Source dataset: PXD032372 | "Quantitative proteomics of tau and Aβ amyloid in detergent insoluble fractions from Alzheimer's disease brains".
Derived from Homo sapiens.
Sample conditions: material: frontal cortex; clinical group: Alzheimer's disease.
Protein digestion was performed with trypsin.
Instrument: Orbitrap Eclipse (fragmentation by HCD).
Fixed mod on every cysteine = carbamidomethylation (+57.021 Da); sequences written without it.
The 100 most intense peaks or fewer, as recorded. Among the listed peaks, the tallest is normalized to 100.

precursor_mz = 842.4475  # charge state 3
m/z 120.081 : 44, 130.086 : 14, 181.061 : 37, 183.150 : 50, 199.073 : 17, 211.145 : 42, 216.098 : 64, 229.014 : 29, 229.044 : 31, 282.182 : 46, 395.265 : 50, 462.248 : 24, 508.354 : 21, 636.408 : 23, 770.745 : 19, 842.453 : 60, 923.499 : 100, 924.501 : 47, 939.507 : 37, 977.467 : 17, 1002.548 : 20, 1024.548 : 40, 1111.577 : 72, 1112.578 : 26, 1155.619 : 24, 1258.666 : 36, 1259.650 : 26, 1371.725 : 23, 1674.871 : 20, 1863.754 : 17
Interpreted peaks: 923.499 [y(8)] | 1111.577 [y(10)] | 216.098 [b(2)] | 842.453 [prec+++] | 395.265 [int(PIAI)] | 183.150 [int(PI-CO)] | 924.501 [y(8) isotope] | 282.182 [int(PIA)] | 120.081 [imm(F)] | 211.145 [int(PI)] | 1024.548 [y(9)] | 1258.666 [y(11)] | 1112.578 [y(10) isotope] | 1155.619 [y(21)++] | 462.248 [y(8)++] | 636.408 [int(PIAILQ)] | 1371.725 [y(12)] | 508.354 [int(PIAIL)] | 199.073 [b(2)-NH3] | 130.086 [y(1)-NH3]
Top hit: SQPIAILQTSDLFSTPEQLHTAK [90%]
Mods: none; Molecular formula: C112H181N29O37; Theoretical neutral mass: 2524.3173 Da; Mass error: +1.3 ppm; Explained intensity: 76%; Protein's organism: Homo sapiens; Measured neutral mass: 2524.321 Da; Termini: one end was not made by the enzyme; Order taken from the database: S1-Q2, P3-D11, P16-K23